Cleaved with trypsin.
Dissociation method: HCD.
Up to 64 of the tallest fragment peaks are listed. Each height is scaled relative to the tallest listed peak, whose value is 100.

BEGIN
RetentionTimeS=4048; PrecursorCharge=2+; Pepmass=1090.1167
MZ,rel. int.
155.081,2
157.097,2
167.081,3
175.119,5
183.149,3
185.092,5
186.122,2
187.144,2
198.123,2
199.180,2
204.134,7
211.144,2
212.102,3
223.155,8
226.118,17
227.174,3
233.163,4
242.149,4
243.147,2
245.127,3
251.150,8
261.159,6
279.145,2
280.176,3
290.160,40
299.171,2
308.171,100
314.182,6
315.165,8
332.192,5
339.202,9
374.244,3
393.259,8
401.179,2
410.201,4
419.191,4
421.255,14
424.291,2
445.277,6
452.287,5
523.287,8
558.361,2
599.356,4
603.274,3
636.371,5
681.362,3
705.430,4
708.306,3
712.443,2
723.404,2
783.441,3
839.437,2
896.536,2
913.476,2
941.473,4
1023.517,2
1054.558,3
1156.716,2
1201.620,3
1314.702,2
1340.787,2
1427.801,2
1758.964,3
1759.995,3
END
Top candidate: GLHLPSFSPSPQLIFIIQGK
Chance of being right: 0.99
PTMs: none
Elemental formula: C104H163N25O26
Cleavages seen: 10 of 19
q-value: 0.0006
Precursor neutral mass: 2178.219 Da
Order not fixed by the main ion series: G1-H3, P5-S8, P9-S10, P11-L13, G19-K20
Interpreted peaks: 204.134 = y2 +GK | 332.192 = y3 +Q | 445.277 = y4 +I | 558.361 = y5 +I | 705.430 = y6 +F | 1156.716 = y10 | 1340.787 = y12 +PS | 1758.964 = y16 | 308.171 = b3 +GLH | 421.255 = b4 +L | 839.437 = b8 | 1023.517 = b10 +PS | 681.362 = b13(2+) +PQL | 186.122 = y2-H2O | 314.182 = y3-H2O | 315.165 = y3-NH3 | 290.160 = b3-H2O | 280.176 = a3 | 393.259 = a4 | 157.097 = int PS-CO | 167.081 = int PS-H2O | 183.149 = int LP-CO | 185.092 = int PS | 198.123 = int PQ-CO | 199.180 = int LI-CO | 211.144 = int LP | 223.155 = int LH-CO | 226.118 = int PQ | 227.174 = int LI | 233.163 = int IF-CO | 242.149 = int QL | 251.150 = int LH | 261.159 = int IF | 299.171 = int IQG | 339.202 = int PQL | 374.244 = int LIF | 410.201 = int PSPQ | 419.191 = int PSFS | 452.287 = int PQLI | 523.287 = int PSPQL | 599.356 = int PQLIF | 603.274 = int PSFSPS | 636.371 = int PSPQLI